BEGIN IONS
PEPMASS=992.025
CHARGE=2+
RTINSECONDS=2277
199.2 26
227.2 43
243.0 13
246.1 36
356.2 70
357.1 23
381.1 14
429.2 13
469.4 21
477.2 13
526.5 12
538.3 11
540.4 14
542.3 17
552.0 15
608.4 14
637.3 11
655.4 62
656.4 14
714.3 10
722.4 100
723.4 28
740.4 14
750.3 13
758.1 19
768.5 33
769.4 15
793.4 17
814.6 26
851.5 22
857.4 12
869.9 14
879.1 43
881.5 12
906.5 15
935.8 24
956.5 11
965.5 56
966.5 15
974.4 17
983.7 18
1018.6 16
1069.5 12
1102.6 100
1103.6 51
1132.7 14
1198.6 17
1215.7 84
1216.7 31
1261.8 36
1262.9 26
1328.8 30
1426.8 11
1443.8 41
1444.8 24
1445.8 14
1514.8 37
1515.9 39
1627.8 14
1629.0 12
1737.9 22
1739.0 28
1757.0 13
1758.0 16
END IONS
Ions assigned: 199.2 a_2, 227.2 b_2, 246.1 y_2, 356.2 b_3, 357.1 b_3 isotope, 469.4 b_4, 538.3 y_4, 540.4 b_5, 552.0 y_9 2+, 608.4 y_10 2+ or y_5-NH3, 637.3 b_6-H2O, 655.4 b_6, 656.4 b_6 isotope, 722.4 y_6, 723.4 y_6 isotope, 740.4 a_7, 758.1 y_13 2+, 768.5 b_7, 769.4 b_7 isotope, 814.6 y_14 2+, 851.5 y_7, 879.1 y_15 2+, 881.5 b_8, 935.8 y_16 2+, 965.5 y_8, 966.5 y_8 isotope, 1018.6 b_9, 1102.6 y_9, 1103.6 y_9 isotope, 1132.7 b_10, 1198.6 y_10-NH3, 1215.7 y_10, 1216.7 y_10 isotope, 1261.8 b_11, 1262.9 b_11 isotope, 1328.8 y_11, 1426.8 y_12-NH3, 1443.8 y_12, 1444.8 y_12 isotope, 1445.8 b_13, 1514.8 y_13, 1515.9 y_13 isotope, 1627.8 y_14, 1629.0 y_14 isotope, 1737.9 b_15, 1739.0 y_15-H2O, 1757.0 y_15, 1758.0 y_15 isotope
Top candidate: LLELADIIHNEPSYEVK
Confidence: 0.99
Explained intensity: 87% | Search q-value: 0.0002 | Observed mass: 1982.035 Da | Order not shown by the fragments: P12-S13, Y14-E15, V16-K17

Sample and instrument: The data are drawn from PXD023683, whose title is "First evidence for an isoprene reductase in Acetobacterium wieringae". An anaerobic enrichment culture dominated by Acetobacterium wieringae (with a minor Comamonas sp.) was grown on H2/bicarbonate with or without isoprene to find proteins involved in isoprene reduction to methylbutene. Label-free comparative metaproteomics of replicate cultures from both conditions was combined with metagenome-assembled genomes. Sample details: organism: enrichment culture (Acetobacterium wieringae and Comamonas sp.); material: cells; medium: H2/bicarbonate minimal medium; treatment: no isoprene; time: 10 days. Peptides were produced with trypsin as the protease. Tandem mass spectra were obtained on Orbitrap Fusion Lumos by means of HCD fragmentation. The fragment scans are low resolution (about ±0.5 m/z).